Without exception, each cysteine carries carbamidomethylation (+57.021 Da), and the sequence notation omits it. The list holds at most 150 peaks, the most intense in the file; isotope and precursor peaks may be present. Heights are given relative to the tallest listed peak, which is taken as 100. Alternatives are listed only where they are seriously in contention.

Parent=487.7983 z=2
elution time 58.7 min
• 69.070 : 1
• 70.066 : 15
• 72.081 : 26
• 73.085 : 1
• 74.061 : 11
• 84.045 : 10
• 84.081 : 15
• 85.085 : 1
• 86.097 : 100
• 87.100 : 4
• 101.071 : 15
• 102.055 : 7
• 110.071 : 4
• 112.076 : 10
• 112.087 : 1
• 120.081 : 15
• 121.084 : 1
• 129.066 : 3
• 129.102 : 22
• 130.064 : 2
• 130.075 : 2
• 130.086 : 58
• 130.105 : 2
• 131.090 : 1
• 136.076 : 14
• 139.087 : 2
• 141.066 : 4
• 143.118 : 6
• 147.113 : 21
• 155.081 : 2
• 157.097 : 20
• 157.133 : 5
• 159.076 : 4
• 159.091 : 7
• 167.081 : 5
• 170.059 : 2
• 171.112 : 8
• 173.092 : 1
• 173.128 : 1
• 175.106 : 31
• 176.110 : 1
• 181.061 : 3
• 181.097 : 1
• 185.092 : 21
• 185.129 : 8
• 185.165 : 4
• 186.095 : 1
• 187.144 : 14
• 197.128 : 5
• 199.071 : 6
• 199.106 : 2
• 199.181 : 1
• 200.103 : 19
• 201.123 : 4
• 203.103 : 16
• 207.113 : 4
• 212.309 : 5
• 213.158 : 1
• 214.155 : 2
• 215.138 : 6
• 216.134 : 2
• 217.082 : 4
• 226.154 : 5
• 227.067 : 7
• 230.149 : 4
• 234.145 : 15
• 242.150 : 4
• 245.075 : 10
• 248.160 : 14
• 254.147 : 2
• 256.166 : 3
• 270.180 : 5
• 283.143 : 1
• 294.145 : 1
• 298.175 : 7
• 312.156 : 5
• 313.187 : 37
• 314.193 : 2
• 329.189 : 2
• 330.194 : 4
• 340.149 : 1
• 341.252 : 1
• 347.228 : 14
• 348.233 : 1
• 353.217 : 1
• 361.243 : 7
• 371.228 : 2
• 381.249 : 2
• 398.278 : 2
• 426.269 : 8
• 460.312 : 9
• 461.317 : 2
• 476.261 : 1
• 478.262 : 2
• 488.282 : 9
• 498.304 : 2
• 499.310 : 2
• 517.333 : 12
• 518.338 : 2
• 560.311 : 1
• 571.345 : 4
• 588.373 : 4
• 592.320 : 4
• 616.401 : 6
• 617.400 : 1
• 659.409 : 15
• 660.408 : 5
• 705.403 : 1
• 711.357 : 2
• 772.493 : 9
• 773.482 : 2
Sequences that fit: {"TTLAQILSK": "firm, 99%"}
PTMs: none
Chemical formula: C43H79N11O14
Precursor mass error: +1.3 ppm
Share of listed intensity explained: 62%
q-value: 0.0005
Protein: Holliday junction branch migration complex subunit RuvB (ruvB, A0A1I7MZH9)
Protein positions: 66-74
Measured neutral mass: 973.582 Da
Stretches of unproven order: none
Ion assignments: 86.097 is imm. L/I, 130.086 is y1-17, 313.187 is LAQ internal, 175.106 is a2, 129.102 is y1-18, 185.092 is b2-18, 147.113 is y1, 200.103 is AQ internal, 203.103 is b2, 234.145 is y2, 659.409 is y6, 101.071 is imm. Q, 84.081 is imm. K-17, 187.144 is TL-28 internal, 347.228 is y3, 74.061 is a1, 84.045 is imm. Q-17, 772.493 is y7, 460.312 is y4, 426.269 is LAQI internal, 185.129 is LA internal, 298.175 is b3-18, 215.138 is TL internal, 157.133 is LA-28 internal, 197.128 is TL-18 internal, 660.408 is y6+i, 242.150 is QI internal, 201.123 is LS internal, 571.345 is y5-17, 87.100 is imm. L/I+i, 588.373 is y5, 216.134 is y2-18, 214.155 is QI-28 internal, 314.193 is LAQ internal+i, 461.317 is y4+i, 173.128 is LS-28 internal, 85.085 is imm. K-17+i, 348.233 is y3+i, 176.110 is a2+i, 131.090 is y1-17+i, 186.095 is b2-18+i

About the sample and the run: Source organism: Hyphomicrobium sp. MC8b. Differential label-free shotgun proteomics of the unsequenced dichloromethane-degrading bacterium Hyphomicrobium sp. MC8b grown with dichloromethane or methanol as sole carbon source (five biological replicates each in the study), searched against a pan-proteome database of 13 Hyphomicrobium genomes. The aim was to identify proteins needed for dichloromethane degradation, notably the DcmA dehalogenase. Sample conditions: strain: MC8b; material: cells; medium: mineral minimal medium; time: exponential phase; genome: PRJEB40967. enzyme=trypsin. The experiment used Q Exactive HF as its mass spectrometer.